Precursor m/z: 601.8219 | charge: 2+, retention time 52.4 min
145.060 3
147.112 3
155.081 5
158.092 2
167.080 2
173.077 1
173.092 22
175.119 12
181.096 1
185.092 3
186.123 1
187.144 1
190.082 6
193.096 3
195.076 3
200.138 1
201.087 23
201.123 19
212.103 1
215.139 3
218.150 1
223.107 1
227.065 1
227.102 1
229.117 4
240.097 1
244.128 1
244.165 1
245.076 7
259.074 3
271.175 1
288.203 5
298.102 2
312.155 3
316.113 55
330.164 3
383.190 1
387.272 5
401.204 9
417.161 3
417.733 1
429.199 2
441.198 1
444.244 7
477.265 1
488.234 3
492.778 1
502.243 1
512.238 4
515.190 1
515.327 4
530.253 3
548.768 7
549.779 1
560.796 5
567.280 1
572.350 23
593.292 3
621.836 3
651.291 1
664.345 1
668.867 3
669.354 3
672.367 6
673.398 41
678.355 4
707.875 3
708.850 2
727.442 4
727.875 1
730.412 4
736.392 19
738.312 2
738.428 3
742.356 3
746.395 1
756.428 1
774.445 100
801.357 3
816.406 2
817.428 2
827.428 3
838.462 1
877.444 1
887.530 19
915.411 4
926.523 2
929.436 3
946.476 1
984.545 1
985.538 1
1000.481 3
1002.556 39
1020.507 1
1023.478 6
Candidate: AEDITTGQVLR
P(correct): 99%
Mods: none | Calculated mass: 1201.6303 Da | Error: -0.8 ppm | Intensity explained: 70% | Cleavages seen: 9 of 10 | From protein: Nuclear pore membrane glycoprotein 210 (NUP210, Q8TEM1) | Residues: 98-108 | Taxon: Homo sapiens | Measured neutral mass: 1201.629 Da
Interpreted peaks:
158.092,y1-NH3
173.092,a2
175.119,y1
187.144,int. IT-CO
201.087,b2
201.123,int. DI-CO
215.139,int. IT
227.065,int. ED-H2O
229.117,int. DI
245.076,int. ED
271.175,y2-NH3
288.203,y2
298.102,b3-H2O
312.155,int. DIT-H2O
316.113,b3
330.164,int. DIT
387.272,y3
401.204,a4
429.199,b4
492.778,y9-H2O^2
512.238,b5-H2O
515.327,y4
572.350,y5
673.398,y6
756.428,y7-H2O
774.445,y7
887.530,y8
984.545,y9-H2O
985.538,y9-NH3
1002.556,y9

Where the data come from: Source species: Homo sapiens. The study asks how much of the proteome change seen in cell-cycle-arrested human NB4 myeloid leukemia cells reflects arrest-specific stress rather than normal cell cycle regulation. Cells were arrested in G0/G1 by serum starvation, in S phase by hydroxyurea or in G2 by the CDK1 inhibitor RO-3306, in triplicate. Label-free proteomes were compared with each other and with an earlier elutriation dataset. Recorded for this sample: strain: NB4; material: cells; medium: RPMI-1640; method: label-free nanoLC-MS/MS, Q Exactive, Top10 HCD. Acquired with HCD fragmentation.